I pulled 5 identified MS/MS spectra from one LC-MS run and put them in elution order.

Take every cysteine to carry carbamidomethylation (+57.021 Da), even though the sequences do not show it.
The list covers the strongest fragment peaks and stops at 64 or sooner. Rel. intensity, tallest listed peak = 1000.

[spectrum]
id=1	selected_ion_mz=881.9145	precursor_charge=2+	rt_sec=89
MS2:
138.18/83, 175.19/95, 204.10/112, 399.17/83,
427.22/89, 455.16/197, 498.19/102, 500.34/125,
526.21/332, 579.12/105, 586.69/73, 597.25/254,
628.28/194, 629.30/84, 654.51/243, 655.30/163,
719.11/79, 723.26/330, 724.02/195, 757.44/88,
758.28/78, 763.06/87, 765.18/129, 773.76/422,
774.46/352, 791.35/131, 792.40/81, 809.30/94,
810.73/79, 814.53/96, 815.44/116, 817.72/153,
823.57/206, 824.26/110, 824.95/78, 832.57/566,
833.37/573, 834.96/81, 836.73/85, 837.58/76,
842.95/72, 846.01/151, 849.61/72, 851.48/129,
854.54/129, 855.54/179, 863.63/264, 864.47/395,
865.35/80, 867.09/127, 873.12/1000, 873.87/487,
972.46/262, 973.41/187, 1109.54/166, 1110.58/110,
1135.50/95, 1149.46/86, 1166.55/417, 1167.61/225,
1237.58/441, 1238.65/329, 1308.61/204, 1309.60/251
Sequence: SETHAAGHSQEKTHSR - 99%
Fragment assignments: 175.19 y1; 399.17 y3; 427.22 a4; 455.16 b4; 498.19 a5; 500.34 y4; 526.21 b5; 597.25 b6; 628.28 y5; 629.30 y5 M+1; 723.26 y13++; 757.44 y6; 773.76 y14++; 791.35 b8; 792.40 b8 M+1; 873.12 prec-H2O++; 972.46 y8; 973.41 y8 M+1; 1109.54 y9; 1110.58 y9 M+1; 1135.50 b11; 1166.55 y10; 1167.61 y10 M+1; 1237.58 y11; 1238.65 y11 M+1; 1308.61 y12

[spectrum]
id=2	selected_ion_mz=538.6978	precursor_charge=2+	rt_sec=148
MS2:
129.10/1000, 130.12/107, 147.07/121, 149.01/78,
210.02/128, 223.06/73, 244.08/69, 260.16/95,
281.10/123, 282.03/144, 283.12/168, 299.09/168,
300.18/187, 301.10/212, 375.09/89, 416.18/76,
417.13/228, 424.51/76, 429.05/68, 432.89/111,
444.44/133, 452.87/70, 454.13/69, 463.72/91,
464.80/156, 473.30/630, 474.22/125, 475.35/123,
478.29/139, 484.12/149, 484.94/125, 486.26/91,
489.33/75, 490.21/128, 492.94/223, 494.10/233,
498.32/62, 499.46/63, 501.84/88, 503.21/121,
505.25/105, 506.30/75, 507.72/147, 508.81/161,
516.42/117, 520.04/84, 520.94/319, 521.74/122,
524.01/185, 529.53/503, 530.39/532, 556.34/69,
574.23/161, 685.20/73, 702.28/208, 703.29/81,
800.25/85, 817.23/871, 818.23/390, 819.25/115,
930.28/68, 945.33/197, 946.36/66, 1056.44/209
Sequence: QGDGDCHCK - 95%
Fragment assignments: 129.10 y1-H2O; 147.07 y1; 283.12 b3-H2O; 301.10 b3; 444.44 y3; 473.30 b5; 474.22 b5 M+1; 529.53 prec-H2O++; 702.28 y5-NH3; 703.29 y5-NH3 M+1

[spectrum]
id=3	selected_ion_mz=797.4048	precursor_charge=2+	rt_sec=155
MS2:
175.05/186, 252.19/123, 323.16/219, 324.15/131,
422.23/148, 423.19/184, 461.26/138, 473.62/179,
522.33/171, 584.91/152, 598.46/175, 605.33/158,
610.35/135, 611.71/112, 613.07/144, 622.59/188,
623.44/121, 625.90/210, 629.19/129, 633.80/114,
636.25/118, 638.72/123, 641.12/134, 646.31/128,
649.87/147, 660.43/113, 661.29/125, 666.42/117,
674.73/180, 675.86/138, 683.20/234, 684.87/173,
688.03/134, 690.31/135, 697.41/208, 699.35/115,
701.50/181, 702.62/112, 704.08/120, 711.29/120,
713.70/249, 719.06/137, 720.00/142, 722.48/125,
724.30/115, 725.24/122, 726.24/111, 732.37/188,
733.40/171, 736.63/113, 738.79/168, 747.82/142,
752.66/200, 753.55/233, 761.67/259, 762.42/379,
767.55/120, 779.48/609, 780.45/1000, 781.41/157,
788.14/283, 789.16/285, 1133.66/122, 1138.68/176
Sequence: APGTEGQQQVHGEKK - 99%
Fragment assignments: 461.26 y4; 598.46 y5; 684.87 y12++; 697.41 y6; 713.70 y13++; 1133.66 b11; 1138.68 y10

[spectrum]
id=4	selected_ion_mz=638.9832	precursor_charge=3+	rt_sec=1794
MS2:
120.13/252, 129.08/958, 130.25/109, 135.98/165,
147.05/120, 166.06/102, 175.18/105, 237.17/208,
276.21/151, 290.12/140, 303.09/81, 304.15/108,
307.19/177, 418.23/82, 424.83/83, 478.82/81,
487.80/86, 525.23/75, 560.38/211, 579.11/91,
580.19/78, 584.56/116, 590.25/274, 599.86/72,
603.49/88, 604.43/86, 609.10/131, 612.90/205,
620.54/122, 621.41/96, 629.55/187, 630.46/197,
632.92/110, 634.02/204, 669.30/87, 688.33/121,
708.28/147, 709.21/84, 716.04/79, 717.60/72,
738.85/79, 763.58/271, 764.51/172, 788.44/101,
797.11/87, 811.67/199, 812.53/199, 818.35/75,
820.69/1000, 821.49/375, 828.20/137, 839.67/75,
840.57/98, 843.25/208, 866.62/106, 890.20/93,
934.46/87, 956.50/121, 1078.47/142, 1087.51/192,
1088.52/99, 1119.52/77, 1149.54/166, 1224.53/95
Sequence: TASKHVNKDLGNMEENK - 90%
Fragment assignments: 129.08 y1-H2O; 147.05 y1; 424.83 b8-H2O++; 763.58 b14++; 828.20 b15++ or y14++; 866.62 b8; 934.46 y8

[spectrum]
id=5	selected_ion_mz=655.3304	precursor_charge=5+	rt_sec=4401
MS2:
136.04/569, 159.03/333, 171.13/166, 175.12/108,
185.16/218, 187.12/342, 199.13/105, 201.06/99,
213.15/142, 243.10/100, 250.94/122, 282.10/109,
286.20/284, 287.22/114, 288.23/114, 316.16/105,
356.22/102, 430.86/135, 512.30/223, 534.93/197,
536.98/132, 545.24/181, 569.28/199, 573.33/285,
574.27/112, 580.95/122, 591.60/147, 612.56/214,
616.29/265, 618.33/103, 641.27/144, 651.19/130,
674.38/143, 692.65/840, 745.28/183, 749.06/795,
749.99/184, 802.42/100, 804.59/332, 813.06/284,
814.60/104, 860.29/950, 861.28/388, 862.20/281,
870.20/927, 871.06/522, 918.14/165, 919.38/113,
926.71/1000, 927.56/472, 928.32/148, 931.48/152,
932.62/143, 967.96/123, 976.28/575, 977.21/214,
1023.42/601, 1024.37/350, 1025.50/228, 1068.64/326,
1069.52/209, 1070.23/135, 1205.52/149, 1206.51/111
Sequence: AITSAQGEHQINQIALSPSGTM(ox)LYAASGNAVR - 90%
Fragment assignments: 136.04 imm(Y); 175.12 y1; 185.16 b2; 286.20 b3; 512.30 b10++; 674.38 y7; 745.28 y8; 1023.42 b10; 1024.37 b10 M+1

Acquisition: Taxon: Homo sapiens. Experimental condition: material: cerebrospinal fluid; clinical group: preeclampsia. Protein digestion was performed with trypsin. Instrument: Orbitrap Fusion Lumos. Expect fragment mass errors of up to 0.5 m/z.